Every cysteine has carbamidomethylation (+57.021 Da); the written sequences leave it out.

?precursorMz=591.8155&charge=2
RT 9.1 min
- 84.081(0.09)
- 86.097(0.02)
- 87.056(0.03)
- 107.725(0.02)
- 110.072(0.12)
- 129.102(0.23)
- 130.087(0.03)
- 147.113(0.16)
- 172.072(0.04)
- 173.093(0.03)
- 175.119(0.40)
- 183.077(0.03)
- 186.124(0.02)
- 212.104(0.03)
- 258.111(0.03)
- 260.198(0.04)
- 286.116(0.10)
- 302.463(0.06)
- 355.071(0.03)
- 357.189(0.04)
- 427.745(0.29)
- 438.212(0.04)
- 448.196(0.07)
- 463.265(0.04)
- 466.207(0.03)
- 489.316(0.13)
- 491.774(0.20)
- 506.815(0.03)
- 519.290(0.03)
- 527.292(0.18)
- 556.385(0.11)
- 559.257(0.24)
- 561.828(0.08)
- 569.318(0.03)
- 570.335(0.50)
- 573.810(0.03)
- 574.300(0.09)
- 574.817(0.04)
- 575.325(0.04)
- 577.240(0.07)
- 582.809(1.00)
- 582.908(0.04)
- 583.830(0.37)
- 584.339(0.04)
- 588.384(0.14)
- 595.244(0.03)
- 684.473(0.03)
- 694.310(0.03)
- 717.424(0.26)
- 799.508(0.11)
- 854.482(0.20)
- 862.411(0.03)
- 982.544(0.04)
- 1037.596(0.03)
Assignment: EAGAHEVSVKR
Confidence: 0.99
Could also be: none
Molecular formula: C49H83N17O17; Calculated monoisotopic mass: 1181.6153 Da; Mass error: +1.0 ppm; Explained intensity: 56%; Measured neutral mass: 1181.616 Da
Ions assigned:
175.119	y1
489.316	y4
588.384	y5
717.424	y6
854.482	y7
427.745	y7(2+)
463.265	y8(2+)
982.544	y9
491.774	y9(2+)
527.292	y10(2+)
258.111	b3
466.207	b5
595.244	b6
694.310	b7
183.077	b2-18
448.196	b5-18
577.240	b6-18
862.411	b9-18
173.093	a2
438.212	a5
582.809	precursor-18(2+)
84.081	imm(K-17)
110.072	imm(H)

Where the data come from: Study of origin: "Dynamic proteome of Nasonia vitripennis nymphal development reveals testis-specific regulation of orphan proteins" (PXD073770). Sampled organism(s): Nasonia vitripennis. The protein sample was treated with trypsin for digestion. Acquired on Q Exactive HF.